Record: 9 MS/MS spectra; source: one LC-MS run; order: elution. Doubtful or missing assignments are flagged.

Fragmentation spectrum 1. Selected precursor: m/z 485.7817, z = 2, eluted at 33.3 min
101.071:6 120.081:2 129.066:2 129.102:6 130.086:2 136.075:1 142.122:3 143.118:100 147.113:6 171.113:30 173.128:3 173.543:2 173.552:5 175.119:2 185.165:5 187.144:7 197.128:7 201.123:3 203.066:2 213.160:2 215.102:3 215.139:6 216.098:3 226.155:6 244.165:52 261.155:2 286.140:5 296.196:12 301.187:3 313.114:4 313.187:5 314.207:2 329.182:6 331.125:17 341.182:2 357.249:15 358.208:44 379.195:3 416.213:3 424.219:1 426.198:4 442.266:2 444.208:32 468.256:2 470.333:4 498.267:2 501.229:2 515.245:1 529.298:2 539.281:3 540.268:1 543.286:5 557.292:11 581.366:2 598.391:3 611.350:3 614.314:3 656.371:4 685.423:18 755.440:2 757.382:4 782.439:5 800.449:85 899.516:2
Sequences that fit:
1. DINTLGPLK 0.35
2. anything else 0.65
Observed mass: 969.549 Da
Labelled peaks:
- 129.102: y1-H2O
- 130.086: y1-NH3
- 147.113: y1
- 201.123: a2
- 357.249: y3
- 416.213: a4
- 426.198: b4-H2O
- 444.208: b4
- 529.298: a5
- 539.281: b5-H2O
- 540.268: b5-NH3
- 557.292: b5
- 614.314: b6

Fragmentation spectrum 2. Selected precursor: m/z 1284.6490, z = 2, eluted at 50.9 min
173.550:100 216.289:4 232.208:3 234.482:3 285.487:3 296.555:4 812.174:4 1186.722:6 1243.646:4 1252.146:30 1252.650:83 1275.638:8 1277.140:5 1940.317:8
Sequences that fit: no peptide assigned
Observed mass: 2567.283 Da

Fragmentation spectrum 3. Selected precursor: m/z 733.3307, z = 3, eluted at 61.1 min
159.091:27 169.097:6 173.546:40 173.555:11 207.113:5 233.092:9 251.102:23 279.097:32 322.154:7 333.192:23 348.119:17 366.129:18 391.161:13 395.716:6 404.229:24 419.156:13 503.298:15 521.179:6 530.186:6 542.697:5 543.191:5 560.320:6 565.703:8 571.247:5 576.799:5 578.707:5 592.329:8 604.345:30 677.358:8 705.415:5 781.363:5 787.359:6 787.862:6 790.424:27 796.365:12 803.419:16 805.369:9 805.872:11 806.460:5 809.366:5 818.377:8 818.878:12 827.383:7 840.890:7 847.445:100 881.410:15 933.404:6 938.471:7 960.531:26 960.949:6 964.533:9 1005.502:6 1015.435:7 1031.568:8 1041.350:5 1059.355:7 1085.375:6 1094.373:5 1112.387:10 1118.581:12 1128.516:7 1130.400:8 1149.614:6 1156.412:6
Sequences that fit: no confident match
Observed mass: 2196.970 Da

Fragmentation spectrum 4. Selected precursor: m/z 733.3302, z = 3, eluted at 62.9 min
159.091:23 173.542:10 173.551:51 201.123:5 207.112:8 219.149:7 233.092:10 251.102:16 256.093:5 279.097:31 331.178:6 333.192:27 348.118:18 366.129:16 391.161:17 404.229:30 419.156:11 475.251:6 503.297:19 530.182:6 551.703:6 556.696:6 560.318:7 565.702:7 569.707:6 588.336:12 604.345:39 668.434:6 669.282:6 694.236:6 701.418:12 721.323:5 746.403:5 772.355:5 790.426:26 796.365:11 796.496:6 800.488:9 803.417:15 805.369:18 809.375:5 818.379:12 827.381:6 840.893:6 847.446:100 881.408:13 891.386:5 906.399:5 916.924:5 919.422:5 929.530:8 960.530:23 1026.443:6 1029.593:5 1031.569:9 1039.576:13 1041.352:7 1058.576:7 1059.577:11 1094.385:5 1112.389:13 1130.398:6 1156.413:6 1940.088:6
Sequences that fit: unidentified
Observed mass: 2196.969 Da

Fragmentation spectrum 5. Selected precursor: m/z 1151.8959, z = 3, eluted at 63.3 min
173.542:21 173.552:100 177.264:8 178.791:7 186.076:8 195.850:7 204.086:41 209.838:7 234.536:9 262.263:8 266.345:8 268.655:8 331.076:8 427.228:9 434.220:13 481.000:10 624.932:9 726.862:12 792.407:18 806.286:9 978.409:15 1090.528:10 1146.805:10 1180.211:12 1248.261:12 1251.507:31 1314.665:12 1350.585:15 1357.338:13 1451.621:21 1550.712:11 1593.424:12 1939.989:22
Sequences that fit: not identified
Observed mass: 3452.666 Da

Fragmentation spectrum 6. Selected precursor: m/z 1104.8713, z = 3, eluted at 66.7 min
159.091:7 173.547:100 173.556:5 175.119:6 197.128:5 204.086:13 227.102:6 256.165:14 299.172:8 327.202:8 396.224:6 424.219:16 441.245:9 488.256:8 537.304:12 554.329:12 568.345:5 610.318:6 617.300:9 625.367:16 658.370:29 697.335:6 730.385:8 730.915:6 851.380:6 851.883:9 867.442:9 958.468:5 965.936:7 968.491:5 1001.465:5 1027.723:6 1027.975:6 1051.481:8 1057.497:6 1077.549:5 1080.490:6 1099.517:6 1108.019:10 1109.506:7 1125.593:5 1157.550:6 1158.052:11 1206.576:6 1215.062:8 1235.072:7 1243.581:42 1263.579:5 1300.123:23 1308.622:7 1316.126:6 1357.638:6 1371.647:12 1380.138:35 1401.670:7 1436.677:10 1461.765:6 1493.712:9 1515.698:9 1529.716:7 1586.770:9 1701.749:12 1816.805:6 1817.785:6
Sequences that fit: no reliable match
Observed mass: 3311.592 Da

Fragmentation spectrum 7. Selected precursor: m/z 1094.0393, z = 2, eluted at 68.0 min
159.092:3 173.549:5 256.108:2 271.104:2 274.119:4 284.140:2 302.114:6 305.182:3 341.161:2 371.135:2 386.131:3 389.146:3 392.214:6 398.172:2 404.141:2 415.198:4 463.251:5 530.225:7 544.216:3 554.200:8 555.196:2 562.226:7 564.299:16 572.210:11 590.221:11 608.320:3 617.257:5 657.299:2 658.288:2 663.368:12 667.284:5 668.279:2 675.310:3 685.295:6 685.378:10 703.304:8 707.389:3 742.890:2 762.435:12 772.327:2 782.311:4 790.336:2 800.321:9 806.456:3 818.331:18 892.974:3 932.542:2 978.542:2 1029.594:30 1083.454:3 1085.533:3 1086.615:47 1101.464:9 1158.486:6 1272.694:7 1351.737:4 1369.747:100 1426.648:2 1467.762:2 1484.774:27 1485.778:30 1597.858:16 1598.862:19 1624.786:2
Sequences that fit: not identified
Observed mass: 2186.064 Da

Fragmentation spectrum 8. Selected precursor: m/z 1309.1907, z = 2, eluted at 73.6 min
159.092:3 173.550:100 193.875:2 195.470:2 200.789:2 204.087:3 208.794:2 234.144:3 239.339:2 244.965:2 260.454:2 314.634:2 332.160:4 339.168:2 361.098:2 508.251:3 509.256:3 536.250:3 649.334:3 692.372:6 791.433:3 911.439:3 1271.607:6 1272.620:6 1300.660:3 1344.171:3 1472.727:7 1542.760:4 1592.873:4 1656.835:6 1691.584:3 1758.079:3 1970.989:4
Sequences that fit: unassigned
Observed mass: 2616.367 Da

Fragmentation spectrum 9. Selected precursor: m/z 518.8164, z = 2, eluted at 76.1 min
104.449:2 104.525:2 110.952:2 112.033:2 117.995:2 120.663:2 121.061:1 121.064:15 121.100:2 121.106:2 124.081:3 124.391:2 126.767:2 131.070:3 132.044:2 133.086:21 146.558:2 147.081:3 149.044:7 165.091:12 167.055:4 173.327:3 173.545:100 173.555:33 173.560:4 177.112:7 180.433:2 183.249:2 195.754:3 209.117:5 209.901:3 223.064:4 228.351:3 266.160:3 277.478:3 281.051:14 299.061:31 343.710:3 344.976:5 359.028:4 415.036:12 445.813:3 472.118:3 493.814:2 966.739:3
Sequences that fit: unassigned
Observed mass: 1035.618 Da

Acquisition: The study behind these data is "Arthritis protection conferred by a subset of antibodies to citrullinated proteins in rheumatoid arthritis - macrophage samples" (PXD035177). Sample source (organism): Mus musculus. Conditions of this sample: material: macrophage protein extract; treatment: LPS stimulation overnight; dose: 500 ng/ml LPS; extract: immunoprecipitation with biotinylated monoclonal antibody. Proteins were proteolysed with trypsin. How were the spectra acquired? On Orbitrap Fusion Lumos, using HCD.